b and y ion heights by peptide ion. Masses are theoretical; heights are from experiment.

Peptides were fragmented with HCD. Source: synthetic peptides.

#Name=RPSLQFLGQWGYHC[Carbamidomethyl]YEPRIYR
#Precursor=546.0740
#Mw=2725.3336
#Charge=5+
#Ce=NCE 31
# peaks
1. 175.119 (14) (y1)
2. 254.161 (22) (b2)
3. 291.672 (17) (b5++)
4. 338.182 (2) (y2)
5. 341.193 (30) (b3)
6. 352.714 (88) (y5++)
7. 365.206 (11) (b6++)
8. 417.235 (1) (y6++)
9. 421.748 (3) (b7++)
10. 431.877 (6) (y9+++)
11. 451.266 (4) (y3)
12. 454.277 (66) (b4)
13. 486.231 (4) (y10+++)
14. 498.767 (7) (y7++)
15. 505.238 (12) (y11+++)
16. 524.269 (2) (b13+++)
17. 567.265 (39) (y12+++)
18. 578.782 (25) (y8++)
19. 582.336 (98) (b5)
20. 609.951 (4) (y13+++)
21. 628.958 (72) (y14+++)
22. 647.311 (43) (y9++)
23. 666.653 (22) (y15+++)
24. 704.420 (11) (y5)
25. 715.676 (5) (y16+++)
26. 728.843 (22) (y10++)
27. 729.404 (59) (b6)
28. 757.354 (100) (y11++)
29. 758.362 (38) (y17+++)
30. 850.394 (77) (y12++)
31. 899.510 (1) (b8)
32. 914.423 (4) (y13++)
33. 942.934 (27) (y14++)
34. 999.476 (1) (y15++)
35. 1156.557 (1) (y8)

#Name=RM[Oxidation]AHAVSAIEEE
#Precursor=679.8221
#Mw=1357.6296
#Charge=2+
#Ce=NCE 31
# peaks
1. 148.060 (24) (y1)
2. 277.103 (11) (y2)
3. 304.144 (1) (b2)
4. 341.676 (23) (b6++)
5. 375.181 (2) (b3)
6. 385.192 (39) (b7++)
7. 406.146 (10) (y3)
8. 420.711 (100) (b8++)
9. 477.253 (34) (b9++)
10. 512.240 (10) (b4)
11. 519.230 (5) (y4)
12. 541.774 (77) (b10++)
13. 583.277 (10) (b5)
14. 606.296 (36) (b11++)
15. 677.299 (3) (y6)
16. 682.345 (29) (b6)
17. 769.377 (8) (b7)
18. 840.414 (31) (b8)
19. 953.499 (29) (b9)
20. 1082.541 (19) (b10)
21. 1211.584 (2) (b11)

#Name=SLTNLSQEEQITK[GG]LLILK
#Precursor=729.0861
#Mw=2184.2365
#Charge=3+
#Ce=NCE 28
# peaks
1. 147.113 (12) (y1)
2. 201.123 (54) (b2)
3. 260.197 (24) (y2)
4. 302.171 (17) (b3)
5. 373.281 (20) (y3)
6. 416.214 (12) (b4)
7. 421.297 (2) (y6++)
8. 471.821 (10) (y7++)
9. 486.365 (16) (y4)
10. 528.363 (8) (y8++)
11. 529.298 (16) (b5)
12. 592.392 (4) (y9++)
13. 599.449 (11) (y5)
14. 616.330 (2) (b6)
15. 656.914 (4) (y10++)
16. 721.435 (10) (y11++)
17. 744.389 (2) (b7)
18. 785.464 (11) (y12++)
19. 828.980 (97) (y13++)
20. 841.587 (13) (y6)
21. 850.447 (2) (b14++)
22. 873.431 (2) (b8)
23. 885.522 (44) (y14++)
24. 942.544 (33) (y15++)
25. 993.068 (100) (y16++)
26. 1002.474 (3) (b9)
27. 1055.719 (15) (y8)
28. 1130.532 (2) (b10)
29. 1183.777 (9) (y9)
30. 1312.820 (9) (y10)
31. 1441.862 (8) (y11)
32. 1569.921 (1) (y12)
33. 1656.953 (2) (y13)

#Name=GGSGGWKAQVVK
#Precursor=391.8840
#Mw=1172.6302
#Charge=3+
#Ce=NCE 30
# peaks
1. 115.050 (43) (b2)
2. 147.113 (85) (y1)
3. 173.128 (6) (y3++)
4. 202.082 (14) (b3)
5. 246.181 (42) (y2)
6. 336.724 (19) (y6++)
7. 345.250 (21) (y3)
8. 429.763 (23) (y7++)
9. 458.274 (50) (y8++)
10. 473.308 (15) (y4)
11. 486.785 (100) (y9++)
12. 530.301 (35) (y10++)
13. 544.345 (80) (y5)
14. 558.812 (5) (y11++)
15. 672.440 (52) (y6)
16. 701.337 (2) (b8)
17. 858.520 (5) (y7)
18. 915.541 (2) (y8)

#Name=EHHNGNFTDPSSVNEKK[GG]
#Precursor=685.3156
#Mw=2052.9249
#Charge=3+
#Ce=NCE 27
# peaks
1. 261.156 (9) (y1)
2. 267.109 (10) (b2)
3. 345.141 (4) (b6++)
4. 389.251 (9) (y2)
5. 404.168 (4) (b3)
6. 418.675 (15) (b7++)
7. 469.199 (10) (b8++)
8. 501.764 (100) (y8++)
9. 518.211 (20) (b4)
10. 518.293 (8) (y3)
11. 526.713 (42) (b9++)
12. 559.278 (11) (y9++)
13. 575.232 (10) (b5)
14. 618.755 (6) (b11++)
15. 632.336 (31) (y4)
16. 689.275 (13) (b6)
17. 731.405 (19) (y5)
18. 818.437 (29) (y6)
19. 836.343 (12) (b7)
20. 894.419 (9) (y15++)
21. 905.469 (22) (y7)
22. 937.391 (7) (b8)
23. 1002.521 (68) (y8)
24. 1052.418 (54) (b9)
25. 1117.548 (18) (y9)

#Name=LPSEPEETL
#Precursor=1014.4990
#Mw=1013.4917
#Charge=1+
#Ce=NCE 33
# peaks
1. 132.102 (7) (y1)
2. 211.144 (17) (b2)
3. 233.150 (9) (y2)
4. 298.176 (15) (b3)
5. 362.192 (8) (y3)
6. 427.219 (37) (b4)
7. 491.235 (3) (y4)
8. 524.271 (6) (b5)
9. 588.288 (100) (y5)
10. 653.314 (11) (b6)
11. 717.330 (4) (y6)
12. 782.357 (11) (b7)
13. 883.404 (11) (b8)
14. 901.415 (17) (y8)

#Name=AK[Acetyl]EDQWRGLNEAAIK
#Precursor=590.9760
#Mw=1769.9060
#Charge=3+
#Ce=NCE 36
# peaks
1. 147.113 (65) (y1)
2. 242.150 (55) (b2)
3. 260.197 (37) (y2)
4. 331.234 (15) (y3)
5. 371.193 (5) (b3)
6. 402.271 (15) (y4)
7. 478.733 (1) (b7++)
8. 486.219 (2) (b4)
9. 486.285 (4) (y9++)
10. 531.314 (3) (y5)
11. 579.325 (7) (y10++)
12. 620.807 (5) (b10++)
13. 643.354 (29) (y11++)
14. 645.357 (6) (y6)
15. 685.328 (11) (b11++)
16. 700.868 (38) (y12++)
17. 720.847 (3) (b12++)
18. 758.441 (1) (y7)
19. 765.389 (100) (y13++)
20. 815.462 (7) (y8)
21. 850.442 (14) (y14++)
22. 956.458 (4) (b7)
23. 1126.564 (3) (b9)
24. 1157.643 (2) (y10)
25. 1369.650 (3) (b11)
26. 1400.728 (1) (y12)
27. 1440.687 (6) (b12)
28. 1511.724 (2) (b13)

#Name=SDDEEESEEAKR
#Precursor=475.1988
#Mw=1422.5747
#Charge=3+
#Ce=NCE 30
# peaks
1. 175.119 (31) (y1)
2. 203.066 (61) (b2)
3. 303.214 (8) (y2)
4. 318.093 (22) (b3)
5. 360.188 (19) (y6++)
6. 374.251 (20) (y3)
7. 424.709 (17) (y7++)
8. 489.230 (46) (y8++)
9. 503.294 (26) (y4)
10. 553.752 (29) (y9++)
11. 611.265 (100) (y10++)
12. 632.336 (18) (y5)
13. 668.779 (47) (y11++)
14. 719.368 (52) (y6)
15. 848.411 (36) (y7)
16. 977.453 (18) (y8)

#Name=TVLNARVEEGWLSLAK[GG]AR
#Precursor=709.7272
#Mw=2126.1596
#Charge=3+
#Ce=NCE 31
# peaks
1. 175.119 (8) (y1)
2. 201.123 (32) (b2)
3. 246.156 (5) (y2)
4. 280.169 (1) (y4++)
5. 314.207 (3) (b3)
6. 336.711 (4) (y5++)
7. 380.227 (3) (y6++)
8. 436.769 (4) (y7++)
9. 488.294 (20) (y3)
10. 535.285 (3) (b10++)
11. 559.331 (47) (y4)
12. 628.325 (11) (b11++)
13. 655.389 (2) (b6)
14. 672.415 (27) (y5)
15. 684.867 (4) (b12++)
16. 728.383 (3) (b13++)
17. 759.447 (100) (y6)
18. 814.947 (2) (y13++)
19. 850.466 (5) (y14++)
20. 872.531 (29) (y7)
21. 883.500 (6) (b8)
22. 907.487 (20) (y15++)
23. 964.029 (71) (y16++)
24. 1012.542 (7) (b9)
25. 1013.563 (6) (y17++)
26. 1058.611 (3) (y8)
27. 1069.564 (36) (b10)
28. 1115.632 (3) (y9)
29. 1255.643 (23) (b11)
30. 1368.727 (3) (b12)

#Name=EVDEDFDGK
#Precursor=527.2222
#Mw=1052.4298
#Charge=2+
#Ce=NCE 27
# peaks
1. 147.113 (24) (y1)
2. 204.134 (29) (y2)
3. 229.118 (24) (b2)
4. 319.161 (23) (y3)
5. 413.167 (12) (y7++)
6. 462.701 (8) (y8++)
7. 466.230 (26) (y4)
8. 581.257 (62) (y5)
9. 710.299 (30) (y6)
10. 825.326 (100) (y7)

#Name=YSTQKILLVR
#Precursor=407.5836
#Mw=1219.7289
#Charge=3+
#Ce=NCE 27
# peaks
1. 175.119 (17) (y1)
2. 194.139 (1) (y3++)
3. 250.681 (2) (y4++)
4. 251.103 (11) (b2)
5. 274.187 (16) (y2)
6. 361.198 (1) (b6++)
7. 371.271 (6) (y6++)
8. 387.271 (47) (y3)
9. 435.300 (4) (y7++)
10. 480.209 (3) (b4)
11. 485.824 (30) (y8++)
12. 500.355 (67) (y4)
13. 529.340 (100) (y9++)
14. 608.304 (4) (b5)
15. 613.440 (39) (y5)
16. 721.388 (7) (b6)
17. 741.535 (29) (y6)
18. 834.472 (1) (b7)
19. 869.593 (5) (y7)

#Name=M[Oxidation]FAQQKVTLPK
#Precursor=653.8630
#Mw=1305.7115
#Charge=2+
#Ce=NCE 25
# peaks
1. 147.113 (8) (y1)
2. 244.166 (100) (y2)
3. 295.111 (14) (b2)
4. 357.250 (10) (y3)
5. 366.148 (14) (b3)
6. 458.297 (11) (y4)
7. 471.293 (2) (y8++)
8. 475.742 (2) (b8++)
9. 494.207 (5) (b4)
10. 506.811 (14) (y9++)
11. 532.284 (2) (b9++)
12. 557.366 (7) (y5)
13. 580.345 (6) (y10++)
14. 622.265 (5) (b5)
15. 685.461 (7) (y6)
16. 750.360 (2) (b6)
17. 813.519 (10) (y7)
18. 849.429 (8) (b7)
19. 941.578 (17) (y8)
20. 950.476 (9) (b8)
21. 1012.615 (18) (y9)
22. 1063.560 (45) (b9)
23. 1159.683 (1) (y10)